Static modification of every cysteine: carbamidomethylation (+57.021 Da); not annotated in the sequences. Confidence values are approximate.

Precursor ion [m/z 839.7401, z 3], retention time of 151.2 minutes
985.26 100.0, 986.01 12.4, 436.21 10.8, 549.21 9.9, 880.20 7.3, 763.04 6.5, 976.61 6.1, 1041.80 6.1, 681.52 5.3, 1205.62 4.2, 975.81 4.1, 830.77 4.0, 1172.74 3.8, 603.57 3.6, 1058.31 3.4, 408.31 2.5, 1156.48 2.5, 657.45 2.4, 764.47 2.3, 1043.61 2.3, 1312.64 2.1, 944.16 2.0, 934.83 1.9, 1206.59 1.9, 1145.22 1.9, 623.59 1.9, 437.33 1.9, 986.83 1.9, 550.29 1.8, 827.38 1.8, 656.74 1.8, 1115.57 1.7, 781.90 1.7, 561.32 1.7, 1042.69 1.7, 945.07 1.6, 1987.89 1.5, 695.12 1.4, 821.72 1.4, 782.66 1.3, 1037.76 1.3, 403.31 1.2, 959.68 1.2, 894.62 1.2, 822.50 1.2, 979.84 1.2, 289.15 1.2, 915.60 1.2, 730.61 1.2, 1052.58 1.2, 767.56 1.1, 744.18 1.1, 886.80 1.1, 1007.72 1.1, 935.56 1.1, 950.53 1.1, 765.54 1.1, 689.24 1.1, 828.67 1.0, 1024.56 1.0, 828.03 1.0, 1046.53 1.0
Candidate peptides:
* [Acetyl]-MDFLPISFYRPGYQAQGTPMR [almost certain, 99%]
PTMs: acetylation on the N-terminus; Explained intensity: 66%; Order not shown by the fragments: D2-F3, P5-I6, S7-F8, P11-T18, P19-R21
Peak labels:
- 985.26: y17++
- 436.21: b3
- 549.21: b4
- 880.20: y15++
- 763.04: y13++
- 1041.80: y18++
- 681.52: y12++
- 1205.62: y11
- 1172.74: y20++
- 603.57: y11++
- 1058.31: b18++
- 1156.48: b9
- 1312.64: b10
- 1206.59: y11 iso1
- 437.33: b3 iso1
- 550.29: b4 iso1

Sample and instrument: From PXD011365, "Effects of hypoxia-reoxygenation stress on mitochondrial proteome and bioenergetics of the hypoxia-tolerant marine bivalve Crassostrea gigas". Origin (species): Magallana gigas. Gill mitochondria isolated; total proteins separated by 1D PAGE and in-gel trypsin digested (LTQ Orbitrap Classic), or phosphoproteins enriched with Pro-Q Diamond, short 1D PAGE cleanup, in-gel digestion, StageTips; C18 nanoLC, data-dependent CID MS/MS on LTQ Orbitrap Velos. Sample details: material: gill mitochondria; extract: phosphoprotein-enriched mitochondrial proteins. The digestion used trypsin. Fragmentation | CID. The fragment scans are low resolution (about ±0.5 m/z).